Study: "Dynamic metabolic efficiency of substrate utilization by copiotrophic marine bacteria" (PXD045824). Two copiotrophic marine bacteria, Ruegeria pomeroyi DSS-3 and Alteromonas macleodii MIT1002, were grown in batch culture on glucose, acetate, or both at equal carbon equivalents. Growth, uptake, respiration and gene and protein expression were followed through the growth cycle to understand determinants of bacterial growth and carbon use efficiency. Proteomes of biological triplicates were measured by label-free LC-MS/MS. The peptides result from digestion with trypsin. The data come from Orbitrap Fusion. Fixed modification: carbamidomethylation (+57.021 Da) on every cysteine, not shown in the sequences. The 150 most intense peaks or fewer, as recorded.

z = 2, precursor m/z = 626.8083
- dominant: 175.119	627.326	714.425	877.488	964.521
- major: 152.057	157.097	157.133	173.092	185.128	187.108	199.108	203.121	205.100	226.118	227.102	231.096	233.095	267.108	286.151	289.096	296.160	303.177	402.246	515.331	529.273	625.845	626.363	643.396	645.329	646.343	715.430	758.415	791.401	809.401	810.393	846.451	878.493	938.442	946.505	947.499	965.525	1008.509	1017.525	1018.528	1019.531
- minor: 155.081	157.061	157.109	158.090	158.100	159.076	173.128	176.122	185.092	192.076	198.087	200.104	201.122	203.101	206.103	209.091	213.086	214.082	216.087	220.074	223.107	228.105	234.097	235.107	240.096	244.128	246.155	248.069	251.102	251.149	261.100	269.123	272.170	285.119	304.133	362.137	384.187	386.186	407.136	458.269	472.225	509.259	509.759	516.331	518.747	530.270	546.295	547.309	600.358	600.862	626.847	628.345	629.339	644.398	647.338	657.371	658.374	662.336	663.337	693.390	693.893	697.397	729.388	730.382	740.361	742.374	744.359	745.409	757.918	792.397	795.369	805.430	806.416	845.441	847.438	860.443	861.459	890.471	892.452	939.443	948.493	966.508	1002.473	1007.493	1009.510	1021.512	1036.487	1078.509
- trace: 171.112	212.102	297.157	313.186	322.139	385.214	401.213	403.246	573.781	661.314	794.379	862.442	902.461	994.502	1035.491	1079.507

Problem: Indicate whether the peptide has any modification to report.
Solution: None.

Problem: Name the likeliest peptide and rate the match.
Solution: AGCSYAQLVQR - 99%

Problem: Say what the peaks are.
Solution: 714.43 (y_6); 175.12 (y_1); 964.52 (y_8); 877.49 (y_7); 303.18 (y_2); 965.53 (y_8 iso1); 715.43 (y_6 iso1); 515.33 (y_4); 402.25 (y_3); 878.49 (y_7 iso1); 289.10 (b_3); 947.50 (y_8-17); 946.51 (y_8-18); 286.15 (y_2-17); 261.10 (a_3); 697.40 (y_6-17); 176.12 (y_1 iso1); 516.33 (y_4 iso1); 158.09 (y_1-17); 157.11 (y_1-18); 322.14 (int(SYA)); 313.19 (int(AQL)); 403.25 (y_3 iso1)

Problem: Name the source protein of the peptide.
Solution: 4-hydroxy-3-methylbut-2-enyl diphosphate reductase (ispH, Q5LNJ7, Ruegeria pomeroyi), residues 241 to 251.

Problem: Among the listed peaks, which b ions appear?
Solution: b3.

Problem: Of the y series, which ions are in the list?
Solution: y1, y2, y3, y4, y6, y7 and y8.